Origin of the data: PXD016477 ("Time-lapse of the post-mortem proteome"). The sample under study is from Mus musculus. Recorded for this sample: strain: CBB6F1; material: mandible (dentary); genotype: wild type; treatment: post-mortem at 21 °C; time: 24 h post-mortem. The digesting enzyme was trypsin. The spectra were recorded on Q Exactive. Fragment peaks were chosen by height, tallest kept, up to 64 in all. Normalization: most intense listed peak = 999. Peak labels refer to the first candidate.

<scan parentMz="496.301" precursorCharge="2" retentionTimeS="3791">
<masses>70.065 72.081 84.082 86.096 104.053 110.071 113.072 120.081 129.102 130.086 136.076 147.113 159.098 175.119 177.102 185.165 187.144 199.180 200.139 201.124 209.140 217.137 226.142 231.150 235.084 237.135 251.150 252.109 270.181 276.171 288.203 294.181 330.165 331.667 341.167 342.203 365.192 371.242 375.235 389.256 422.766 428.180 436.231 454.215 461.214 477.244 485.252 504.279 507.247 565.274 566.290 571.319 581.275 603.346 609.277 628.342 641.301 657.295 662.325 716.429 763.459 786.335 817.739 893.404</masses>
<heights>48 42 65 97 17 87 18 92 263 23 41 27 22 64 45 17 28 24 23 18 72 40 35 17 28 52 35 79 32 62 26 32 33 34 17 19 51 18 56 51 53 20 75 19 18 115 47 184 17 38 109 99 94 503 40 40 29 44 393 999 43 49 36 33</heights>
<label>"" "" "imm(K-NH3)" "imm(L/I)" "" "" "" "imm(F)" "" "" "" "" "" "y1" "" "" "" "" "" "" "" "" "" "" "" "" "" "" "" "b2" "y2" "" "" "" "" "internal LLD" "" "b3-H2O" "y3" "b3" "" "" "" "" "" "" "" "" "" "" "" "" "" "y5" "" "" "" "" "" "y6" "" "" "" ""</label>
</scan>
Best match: KFLLDSLR
ID confidence: toss-up, 55%
Other contenders: KLFLDSLR - long shot, 20%
Two adjacent residues could be the other way round.